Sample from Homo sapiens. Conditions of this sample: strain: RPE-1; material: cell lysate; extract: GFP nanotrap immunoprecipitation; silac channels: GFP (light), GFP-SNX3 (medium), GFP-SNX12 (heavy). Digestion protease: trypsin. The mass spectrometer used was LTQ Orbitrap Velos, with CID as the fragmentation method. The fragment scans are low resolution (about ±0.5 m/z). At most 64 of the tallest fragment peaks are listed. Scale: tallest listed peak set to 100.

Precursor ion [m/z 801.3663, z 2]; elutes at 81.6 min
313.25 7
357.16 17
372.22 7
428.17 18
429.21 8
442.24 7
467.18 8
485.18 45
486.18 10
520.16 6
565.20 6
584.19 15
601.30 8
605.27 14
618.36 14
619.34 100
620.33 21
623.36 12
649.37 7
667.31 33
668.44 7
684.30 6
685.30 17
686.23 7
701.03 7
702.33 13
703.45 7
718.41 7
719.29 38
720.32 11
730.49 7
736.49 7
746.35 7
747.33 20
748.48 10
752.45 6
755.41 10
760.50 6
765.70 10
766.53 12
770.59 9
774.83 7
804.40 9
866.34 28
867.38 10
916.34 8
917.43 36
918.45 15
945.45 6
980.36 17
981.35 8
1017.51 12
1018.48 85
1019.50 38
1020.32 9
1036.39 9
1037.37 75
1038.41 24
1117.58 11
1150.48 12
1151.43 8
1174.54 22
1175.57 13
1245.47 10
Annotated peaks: 313.25 y2 | 442.24 y3 | 605.27 y4 | 719.29 y5 | 866.34 y6 | 980.36 y7 | 1037.37 y8 | 1150.48 y9 | 565.20 b5 | 702.33 y5-NH3 | 667.31 y11-H2O^2 | 718.41 b7-H2O | 703.45 y5-NH3+i | 720.32 y5+i | 867.38 y6+i | 981.35 y7+i | 1038.41 y8+i | 1151.43 y9+i
Putative IDs:
* YSSNLGNFNYEQR(+10.01) | 99%
Mods: a heavy SILAC label on R13
Molecular formula: C63[13C]6H98N16[15N]4O24
Monoisotopic mass: 1600.7146 Da
Mass error: +2.2 ppm
Explained intensity: 31%
Residues the ladder does not order: Y1-N4, Q12-R13